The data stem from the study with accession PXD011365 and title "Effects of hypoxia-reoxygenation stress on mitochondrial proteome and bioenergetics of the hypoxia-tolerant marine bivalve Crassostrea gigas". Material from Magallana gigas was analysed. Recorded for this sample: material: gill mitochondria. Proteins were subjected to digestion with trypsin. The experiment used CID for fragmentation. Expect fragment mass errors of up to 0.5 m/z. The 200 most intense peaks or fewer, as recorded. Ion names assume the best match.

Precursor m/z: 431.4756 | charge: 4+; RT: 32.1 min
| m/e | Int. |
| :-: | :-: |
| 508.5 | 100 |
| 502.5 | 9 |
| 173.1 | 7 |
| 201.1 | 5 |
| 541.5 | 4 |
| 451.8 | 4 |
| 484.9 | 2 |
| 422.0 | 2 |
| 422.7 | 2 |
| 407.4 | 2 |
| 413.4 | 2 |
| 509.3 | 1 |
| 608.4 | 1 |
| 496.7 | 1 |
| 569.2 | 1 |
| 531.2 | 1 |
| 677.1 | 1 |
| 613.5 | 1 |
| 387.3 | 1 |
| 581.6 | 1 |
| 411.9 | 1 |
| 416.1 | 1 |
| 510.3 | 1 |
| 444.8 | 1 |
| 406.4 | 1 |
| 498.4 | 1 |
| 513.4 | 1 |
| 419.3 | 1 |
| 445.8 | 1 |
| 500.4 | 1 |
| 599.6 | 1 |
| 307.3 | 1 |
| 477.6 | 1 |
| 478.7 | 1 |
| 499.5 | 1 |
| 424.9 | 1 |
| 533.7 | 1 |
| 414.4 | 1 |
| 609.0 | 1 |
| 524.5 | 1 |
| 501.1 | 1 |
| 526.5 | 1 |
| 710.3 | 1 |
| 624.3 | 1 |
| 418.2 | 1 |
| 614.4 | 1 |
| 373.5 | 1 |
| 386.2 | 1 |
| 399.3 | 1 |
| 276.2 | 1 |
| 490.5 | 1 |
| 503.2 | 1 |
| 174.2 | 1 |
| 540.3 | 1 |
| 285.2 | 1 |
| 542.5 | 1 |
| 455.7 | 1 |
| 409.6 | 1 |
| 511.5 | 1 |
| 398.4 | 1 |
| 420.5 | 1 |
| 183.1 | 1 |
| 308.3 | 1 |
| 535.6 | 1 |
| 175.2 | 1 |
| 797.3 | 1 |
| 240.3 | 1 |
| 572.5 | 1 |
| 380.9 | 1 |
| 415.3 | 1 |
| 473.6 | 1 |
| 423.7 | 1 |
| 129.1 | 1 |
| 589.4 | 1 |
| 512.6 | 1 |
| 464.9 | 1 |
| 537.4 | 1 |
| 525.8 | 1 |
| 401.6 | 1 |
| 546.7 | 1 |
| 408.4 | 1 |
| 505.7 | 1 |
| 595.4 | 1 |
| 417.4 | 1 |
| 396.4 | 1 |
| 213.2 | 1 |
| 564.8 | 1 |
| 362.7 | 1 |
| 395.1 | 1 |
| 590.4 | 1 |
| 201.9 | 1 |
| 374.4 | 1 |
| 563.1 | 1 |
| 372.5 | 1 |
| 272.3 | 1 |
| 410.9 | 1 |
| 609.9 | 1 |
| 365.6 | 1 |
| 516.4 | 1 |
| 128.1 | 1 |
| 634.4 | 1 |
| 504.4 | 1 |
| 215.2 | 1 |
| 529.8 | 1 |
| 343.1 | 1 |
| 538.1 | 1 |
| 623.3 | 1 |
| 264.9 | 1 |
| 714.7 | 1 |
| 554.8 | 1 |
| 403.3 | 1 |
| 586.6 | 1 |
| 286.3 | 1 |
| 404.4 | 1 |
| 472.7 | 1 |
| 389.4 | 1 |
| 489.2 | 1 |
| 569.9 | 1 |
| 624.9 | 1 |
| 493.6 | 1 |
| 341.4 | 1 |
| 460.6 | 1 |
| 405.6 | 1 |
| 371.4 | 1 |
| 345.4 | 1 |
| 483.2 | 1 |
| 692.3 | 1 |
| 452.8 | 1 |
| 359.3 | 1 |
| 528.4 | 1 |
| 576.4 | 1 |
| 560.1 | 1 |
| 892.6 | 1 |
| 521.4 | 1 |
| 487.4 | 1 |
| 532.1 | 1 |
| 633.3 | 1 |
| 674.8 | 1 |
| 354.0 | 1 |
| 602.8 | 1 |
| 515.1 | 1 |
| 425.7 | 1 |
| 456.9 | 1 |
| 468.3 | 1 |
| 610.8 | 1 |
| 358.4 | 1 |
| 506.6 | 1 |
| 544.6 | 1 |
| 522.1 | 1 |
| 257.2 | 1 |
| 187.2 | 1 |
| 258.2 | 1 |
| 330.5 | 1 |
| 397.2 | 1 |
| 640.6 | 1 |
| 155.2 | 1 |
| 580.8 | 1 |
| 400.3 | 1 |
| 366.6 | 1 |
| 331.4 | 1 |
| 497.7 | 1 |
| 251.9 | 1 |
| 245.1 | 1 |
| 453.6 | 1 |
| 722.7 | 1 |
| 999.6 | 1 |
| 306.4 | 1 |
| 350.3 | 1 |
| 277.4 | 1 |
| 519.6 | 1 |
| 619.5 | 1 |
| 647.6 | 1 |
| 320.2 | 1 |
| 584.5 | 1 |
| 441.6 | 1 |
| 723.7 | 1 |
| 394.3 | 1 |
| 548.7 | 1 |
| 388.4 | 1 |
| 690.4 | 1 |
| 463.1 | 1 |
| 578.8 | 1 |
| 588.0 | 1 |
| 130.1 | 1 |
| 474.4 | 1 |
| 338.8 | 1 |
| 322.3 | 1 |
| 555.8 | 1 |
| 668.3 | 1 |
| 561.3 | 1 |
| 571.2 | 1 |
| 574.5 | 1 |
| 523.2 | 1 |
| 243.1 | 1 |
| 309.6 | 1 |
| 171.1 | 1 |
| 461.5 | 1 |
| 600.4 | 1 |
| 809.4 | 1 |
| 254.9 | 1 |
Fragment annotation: y(12)+++ 451.8; y(13)+++ +V 484.9; y(15)+++ +VA 541.5; b(2) +TV 201.1; y(14)-H2O+++ 502.5; a(2) 173.1; b(5) or y(14)+++ 508.5
Plausible peptides: {"TVAVHSEADSLSLHTR": "90%"}
Modifications: none
Chemical formula: C72H119N23O26
Calculated monoisotopic mass: 1721.8697 Da
Error: +2.1 ppm
Backbone bonds with an ion: 4 of 15
Measured neutral mass: 1721.873 Da
Order not fixed by the main ion series: H5-R16